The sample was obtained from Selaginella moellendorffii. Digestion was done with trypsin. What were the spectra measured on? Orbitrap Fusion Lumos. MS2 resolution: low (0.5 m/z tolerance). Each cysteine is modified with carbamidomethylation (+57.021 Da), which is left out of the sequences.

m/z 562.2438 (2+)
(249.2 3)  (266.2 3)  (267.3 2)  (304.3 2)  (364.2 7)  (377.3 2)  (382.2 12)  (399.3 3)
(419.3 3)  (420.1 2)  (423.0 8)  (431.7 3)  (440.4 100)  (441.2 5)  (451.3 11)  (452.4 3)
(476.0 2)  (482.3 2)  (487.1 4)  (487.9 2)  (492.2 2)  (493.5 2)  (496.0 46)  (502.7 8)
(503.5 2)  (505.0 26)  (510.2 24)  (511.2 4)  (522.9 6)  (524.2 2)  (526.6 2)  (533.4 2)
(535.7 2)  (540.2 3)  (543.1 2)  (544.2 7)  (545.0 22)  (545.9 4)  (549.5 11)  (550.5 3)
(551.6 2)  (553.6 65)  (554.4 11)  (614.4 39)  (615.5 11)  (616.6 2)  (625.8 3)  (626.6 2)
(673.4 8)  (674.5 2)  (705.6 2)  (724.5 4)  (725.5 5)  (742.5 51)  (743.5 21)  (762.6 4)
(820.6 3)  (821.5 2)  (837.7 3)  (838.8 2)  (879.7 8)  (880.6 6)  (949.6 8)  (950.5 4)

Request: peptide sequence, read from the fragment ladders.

Converting the precursor at m/z 562.2438 (2+) to neutral mass gives 1122.473 Da.

y fragments, read from the C-terminus, starting with one water and one proton (19.018):
y2 304.3: +285.3 = a gap, perhaps E + R, or V + W
y3 451.3: +147.0 = F
y4 614.4: +163.1 = Y
y5 742.5: +128.1 = K/Q
Difference between MH+ and the last y ion: 381.0 = a gap, not read here

Reading the b ions from the N-terminus, with a proton (1.007) as the start:
b 382.2: +381.2 = a gap, not read here
b 673.4: +291.2 = a gap, perhaps C(+57.02) + M, or K/Q + Y
b 820.6: +147.2 = F
b 949.6: +129.0 = E
Beyond the last b ion, up to the whole peptide (MH+, less water): 155.9 = R

These singly charged ions give only part of the sequence: [381.2](K/Q)YFER.

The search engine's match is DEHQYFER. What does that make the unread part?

381.2 = DEH (calculated 381.128)
The peptide's calculated mass is 1122.473 Da.

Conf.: 99%
Explained peaks: y2 304.3, b3-H2O 364.2, b3 382.2, y6(2+) 440.4, y3 451.3, y3 M+1 452.4, b4-H2O 492.2, y7-H2O(2+) 496.0, y7(2+) 505.0, p-H2O(2+) 553.6, y4 614.4, y4 M+1 615.5, b5 673.4, b5 M+1 674.5, y5-H2O 724.5, y5-NH3 725.5, y5 742.5, y5 M+1 743.5, b6 820.6, b7 949.6, b7 M+1 950.5